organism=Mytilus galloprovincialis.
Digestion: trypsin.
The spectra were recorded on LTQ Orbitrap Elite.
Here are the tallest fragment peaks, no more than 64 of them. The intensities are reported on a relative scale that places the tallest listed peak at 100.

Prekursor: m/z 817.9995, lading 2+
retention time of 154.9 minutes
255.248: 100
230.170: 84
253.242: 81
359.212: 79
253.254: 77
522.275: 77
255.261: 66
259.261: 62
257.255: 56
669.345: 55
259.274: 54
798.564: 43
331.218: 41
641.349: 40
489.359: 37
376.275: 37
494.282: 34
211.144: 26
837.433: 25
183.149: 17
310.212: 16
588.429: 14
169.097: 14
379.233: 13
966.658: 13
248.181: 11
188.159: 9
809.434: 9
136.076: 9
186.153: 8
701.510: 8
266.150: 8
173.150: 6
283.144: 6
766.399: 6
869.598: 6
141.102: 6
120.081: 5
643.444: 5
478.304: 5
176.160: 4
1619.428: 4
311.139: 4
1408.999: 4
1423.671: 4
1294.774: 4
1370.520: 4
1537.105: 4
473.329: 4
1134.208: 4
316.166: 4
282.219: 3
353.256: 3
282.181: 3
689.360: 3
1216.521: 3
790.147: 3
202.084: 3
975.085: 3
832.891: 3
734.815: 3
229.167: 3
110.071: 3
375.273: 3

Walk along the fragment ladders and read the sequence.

The precursor has m/z 817.9995 and charge 2+, which gives a neutral mass of 1633.984 Da.

y series | from C-terminus | start H2O + H+ (19.018):
y1 376.275: +357.257 = K(+229.16)
y2 489.359: +113.084 = L/I
y3 588.429: +99.070 = V
y4 701.510: +113.081 = L/I
y5 798.564: +97.054 = P
y6 869.598: +71.034 = A
y7 966.658: +97.060 = P
How far from the last y ion to MH+? 668.33 = a gap (residues unknown)

b series from the N-terminal end, starting value H+ (1.007):
b1 359.212: +358.205 = E with the terminal +229.16
b2 522.275: +163.063 = Y
b3 669.345: +147.070 = F
b4 766.399: +97.054 = P
b5 837.433: +71.034 = A

The matched peptide is (+229.16)-EYFPAPLVLK(+229.16), calculated mass 1633.985 Da. The masses do not tell L from I, so that choice is not read from the ladders.

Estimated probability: 99%
Matched peaks: 230.170 [intact tag] | 359.212 [b1] | 522.275 [b2] | 669.345 [b3] | 798.564 [y5] | 331.218 [a1] | 641.349 [a3] | 489.359 [y2] | 376.275 [y1] | 494.282 [a2] | 837.433 [b5] | 310.212 [int(PLV)] | 588.429 [y3] | 379.233 [int(PAPL)] | 966.658 [y7] | 809.434 [a5] | 136.076 [immonium Y] | 701.510 [y4] | 266.150 [int(PAP)] | 766.399 [b4] | 869.598 [y6] | 120.081 [immonium F] | 478.304 [int(PAPLV)] | 316.166 [int(FPA)] | 282.181 [int(APL)]